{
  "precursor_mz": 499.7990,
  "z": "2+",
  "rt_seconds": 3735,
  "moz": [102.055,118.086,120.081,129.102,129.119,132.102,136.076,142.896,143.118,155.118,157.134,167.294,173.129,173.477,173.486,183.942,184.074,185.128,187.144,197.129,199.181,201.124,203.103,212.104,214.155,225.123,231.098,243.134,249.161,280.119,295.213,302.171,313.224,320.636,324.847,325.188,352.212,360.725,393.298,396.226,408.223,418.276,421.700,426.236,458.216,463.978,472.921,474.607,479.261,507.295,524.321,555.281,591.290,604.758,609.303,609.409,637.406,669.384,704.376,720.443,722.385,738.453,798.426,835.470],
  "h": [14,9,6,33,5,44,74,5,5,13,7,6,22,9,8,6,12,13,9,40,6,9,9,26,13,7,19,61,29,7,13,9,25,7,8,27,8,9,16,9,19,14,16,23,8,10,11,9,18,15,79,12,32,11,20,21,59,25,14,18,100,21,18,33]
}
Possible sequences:
1) KLAPNLTEL (99%)
Formula: C45H79N11O14 | Calculated monoisotopic mass: 997.5808 Da | Mass error: +2.7 ppm | Intensity explained: 39% | Bond coverage: 5 of 8 | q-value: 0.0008 | Organism: Homo sapiens | Measured neutral mass: 997.583 Da
Peak annotations: imm(E) = 102.055, y1 = 132.102, b4-NH3^2+ = 197.129, y2-H2O = 243.134, b3-H2O = 295.213, b3 = 313.224, int(PNL) = 325.188, b7-H2O^2+ = 360.725, int(LAPN) = 396.226, int(PNLT) = 426.236, b5-NH3 = 507.295, b5 = 524.321, int(PNLTE) = 555.281, a6 = 609.409, b6 = 637.406, b7-H2O = 720.443, b7 = 738.453

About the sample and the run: The sample material stems from Homo sapiens. Sample details: run type: fraction series; strain: SK-N-MC expressing HLA-A*02:01; material: cells; health: Ewing sarcoma; treatment: untreated; extract: HLA class I peptides (bb7.2 immunoprecipitation); fraction: 1. No protease was used to prepare these peptides. Measured on Orbitrap Fusion.